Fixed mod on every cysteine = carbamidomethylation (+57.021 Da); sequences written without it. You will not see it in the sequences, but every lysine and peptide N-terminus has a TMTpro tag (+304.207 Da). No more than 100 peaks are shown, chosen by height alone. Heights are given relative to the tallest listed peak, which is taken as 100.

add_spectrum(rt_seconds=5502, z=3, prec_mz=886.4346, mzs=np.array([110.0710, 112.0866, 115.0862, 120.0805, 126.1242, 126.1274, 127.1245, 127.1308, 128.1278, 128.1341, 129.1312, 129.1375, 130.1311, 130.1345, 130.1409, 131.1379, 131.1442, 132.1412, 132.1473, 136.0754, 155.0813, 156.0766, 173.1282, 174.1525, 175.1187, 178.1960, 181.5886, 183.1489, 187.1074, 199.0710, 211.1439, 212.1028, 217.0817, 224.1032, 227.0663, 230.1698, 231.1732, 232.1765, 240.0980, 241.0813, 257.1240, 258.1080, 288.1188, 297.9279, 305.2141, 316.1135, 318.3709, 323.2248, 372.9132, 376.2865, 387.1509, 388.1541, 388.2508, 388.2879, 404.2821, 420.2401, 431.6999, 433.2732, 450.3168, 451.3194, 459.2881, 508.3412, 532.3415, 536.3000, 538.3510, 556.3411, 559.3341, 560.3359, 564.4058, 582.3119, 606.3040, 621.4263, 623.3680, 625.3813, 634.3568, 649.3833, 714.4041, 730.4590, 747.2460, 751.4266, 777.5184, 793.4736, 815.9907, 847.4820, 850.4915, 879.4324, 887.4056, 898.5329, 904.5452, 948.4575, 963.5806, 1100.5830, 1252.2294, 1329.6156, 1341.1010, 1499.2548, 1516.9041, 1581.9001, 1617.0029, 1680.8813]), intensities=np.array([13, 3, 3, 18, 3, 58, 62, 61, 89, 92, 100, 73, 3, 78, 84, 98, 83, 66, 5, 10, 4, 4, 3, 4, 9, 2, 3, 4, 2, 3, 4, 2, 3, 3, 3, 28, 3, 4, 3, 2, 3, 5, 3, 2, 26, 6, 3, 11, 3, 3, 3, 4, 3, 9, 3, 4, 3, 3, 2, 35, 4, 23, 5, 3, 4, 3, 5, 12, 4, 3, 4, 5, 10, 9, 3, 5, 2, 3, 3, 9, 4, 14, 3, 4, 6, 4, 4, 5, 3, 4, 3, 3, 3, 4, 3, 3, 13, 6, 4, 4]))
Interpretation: SGSIDDSFTDFQEMPASSK
Match probability: 0.90
PTMs: only the fixed ones; Formula: C102[13C]14H179N23[15N]4O41S; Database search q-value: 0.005; Source protein: Synergin gamma (Synrg, Q5SV85); Taxon: Mus musculus; Order taken from the database: S1-S3, S7-D10, F11-M14, P15-A16
What each peak is: imm(F) = 120.08, reporter = 126.12, reporter = 126.13, reporter = 127.12, reporter = 127.13, reporter = 128.13, reporter = 128.13, reporter = 129.13, reporter = 129.14, reporter = 130.13, reporter = 130.13, reporter = 130.14, reporter = 131.14, reporter = 131.14, reporter = 132.14, reporter = 132.15, intact tag = 305.21, y_1 = 451.32, b_3 = 536.30, y_2 = 538.35, y_3 = 625.38, b_4 = 649.38, y_5 = 793.47, b_6 = 879.43, b_7-H2O = 948.46, b_10 = 1329.62

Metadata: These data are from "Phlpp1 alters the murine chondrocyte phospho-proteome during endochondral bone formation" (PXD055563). Sampled organism(s): Mus musculus. Experimental condition: material: chondrocytes; extract: total protein (unenriched); fraction: 07. The digest was prepared with trypsin. Spectra were acquired on Orbitrap Fusion Lumos.